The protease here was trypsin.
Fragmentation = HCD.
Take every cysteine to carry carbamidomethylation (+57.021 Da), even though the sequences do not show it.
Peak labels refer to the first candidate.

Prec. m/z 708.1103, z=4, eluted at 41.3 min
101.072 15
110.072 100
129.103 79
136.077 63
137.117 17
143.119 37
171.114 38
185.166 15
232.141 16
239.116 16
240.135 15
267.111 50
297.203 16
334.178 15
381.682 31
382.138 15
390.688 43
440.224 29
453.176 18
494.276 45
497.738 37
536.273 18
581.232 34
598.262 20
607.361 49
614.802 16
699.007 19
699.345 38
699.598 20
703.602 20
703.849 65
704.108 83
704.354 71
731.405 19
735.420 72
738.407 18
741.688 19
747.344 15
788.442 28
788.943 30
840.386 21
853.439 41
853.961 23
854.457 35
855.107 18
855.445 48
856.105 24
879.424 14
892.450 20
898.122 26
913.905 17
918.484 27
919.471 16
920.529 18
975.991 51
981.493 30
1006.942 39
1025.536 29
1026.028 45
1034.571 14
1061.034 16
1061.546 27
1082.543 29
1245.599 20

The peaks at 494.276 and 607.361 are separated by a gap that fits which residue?
A difference of 113.085 is observed; it matches leucine or isoleucine (L/I), residue mass 113.084.

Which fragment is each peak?
mz,ion
101.07,Imm-Q
110.07,Imm-H
136.08,Imm-Y
143.12,internal-AV-CO
171.11,internal-AV
232.14,y2
239.12,a2
267.11,b2
381.68,b7-H2O²⁺
382.14,b3
390.69,b7²⁺
440.22,b8²⁺
453.18,b4
494.28,y4
497.74,b9²⁺
581.23,b5
607.36,y5
699.01,b19³⁺
699.35,b19³⁺+i
703.60,prec-H2O⁴⁺
703.85,prec-NH3⁴⁺
731.41,y13²⁺
735.42,y6
741.69,b20³⁺
788.44,y14²⁺
788.94,y14²⁺+i
853.96,y15²⁺
854.46,y15²⁺+i
855.11,y23³⁺
855.45,y23³⁺+i
879.42,b8
898.12,y24³⁺
918.48,y16²⁺
920.53,y8
975.99,y17²⁺
1025.54,y18²⁺
1034.57,y9
1061.03,y19²⁺

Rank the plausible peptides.
HEDAQKAVDEMNGKELNGKQIYVGR
Reliability: high
Other contenders: n/a